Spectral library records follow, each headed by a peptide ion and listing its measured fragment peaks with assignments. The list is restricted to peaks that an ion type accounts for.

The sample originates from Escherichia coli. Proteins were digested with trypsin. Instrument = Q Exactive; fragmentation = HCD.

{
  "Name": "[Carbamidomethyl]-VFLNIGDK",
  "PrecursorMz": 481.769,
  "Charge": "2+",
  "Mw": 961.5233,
  "mass": [72.08,84.08,86.10,120.08,129.10,130.09,147.11,200.14,228.13,233.16,261.16,262.14,276.17,304.16,319.16,375.20,432.25,529.26,546.28,659.37,806.44],
  "int": [17,30,35,19,100,5,7,4,10,3,4,3,16,3,13,6,10,2,7,11,5],
  "ann": ["Imm-V","Imm-K-NH3","Imm-L/I","Imm-F","a1","y1-NH3","y1","int LN-CO","int LN","int FL-CO","int FL","y2","a2","b2","y3","int FLN","y4","y5-NH3","y5","y6","y7"]
}
Assignment confidence: 0.90